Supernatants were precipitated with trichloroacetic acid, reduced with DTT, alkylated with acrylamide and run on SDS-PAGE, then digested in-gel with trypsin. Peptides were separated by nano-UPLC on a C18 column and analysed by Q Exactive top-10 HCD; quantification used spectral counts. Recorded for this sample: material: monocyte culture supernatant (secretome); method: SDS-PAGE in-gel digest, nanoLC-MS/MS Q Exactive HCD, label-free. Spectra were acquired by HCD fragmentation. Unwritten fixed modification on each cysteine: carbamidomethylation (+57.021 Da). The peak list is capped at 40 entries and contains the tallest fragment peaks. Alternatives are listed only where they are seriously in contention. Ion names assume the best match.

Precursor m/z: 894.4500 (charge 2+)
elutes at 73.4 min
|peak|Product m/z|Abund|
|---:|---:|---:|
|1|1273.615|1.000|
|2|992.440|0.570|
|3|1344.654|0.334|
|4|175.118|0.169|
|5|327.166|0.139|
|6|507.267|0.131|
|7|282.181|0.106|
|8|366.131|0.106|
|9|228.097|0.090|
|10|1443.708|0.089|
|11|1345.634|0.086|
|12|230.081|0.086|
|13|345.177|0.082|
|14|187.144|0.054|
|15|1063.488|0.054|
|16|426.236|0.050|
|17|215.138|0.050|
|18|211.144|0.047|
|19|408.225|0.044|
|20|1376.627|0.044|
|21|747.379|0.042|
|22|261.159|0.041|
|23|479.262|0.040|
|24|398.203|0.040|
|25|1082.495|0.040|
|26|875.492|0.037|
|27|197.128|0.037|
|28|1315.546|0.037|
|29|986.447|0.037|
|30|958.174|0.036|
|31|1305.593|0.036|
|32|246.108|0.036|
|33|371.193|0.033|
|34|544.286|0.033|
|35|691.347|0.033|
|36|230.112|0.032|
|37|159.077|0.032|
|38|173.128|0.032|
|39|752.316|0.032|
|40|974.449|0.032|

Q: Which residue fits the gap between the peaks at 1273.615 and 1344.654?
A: Subtraction gives 71.039, which matches the residue mass of alanine (A) (71.037).

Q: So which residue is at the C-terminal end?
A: R, that is, arginine.

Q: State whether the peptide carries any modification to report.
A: No, nothing to report.

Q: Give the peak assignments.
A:
175.118 y1 +R
507.267 y4 +NFA
992.440 y9
1063.488 y10 +A
1273.615 y12 +PL
1344.654 y13 +A
1443.708 y14 +V
159.077 b2 +SA
246.108 b3 +S
345.177 b4 +V
228.097 b3-H2O
327.166 b4-H2O
426.236 b5-H2O
875.492 b10-H2O
211.144 internal-PL
282.181 internal-APL

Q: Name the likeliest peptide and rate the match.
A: SASVVAPLAPGSEDNFAR
Certainty: 0.99
Other possibilities: -

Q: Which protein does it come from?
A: AP-2 complex subunit alpha-2 (AP2A2, O94973), residues 691 to 708.

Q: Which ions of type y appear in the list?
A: y1, y4, y9, y10, y12, y13 and y14.

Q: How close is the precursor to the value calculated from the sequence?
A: Error +0.3 ppm vs. calculated m/z 894.4498.

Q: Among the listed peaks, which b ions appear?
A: b2, b3 and b4.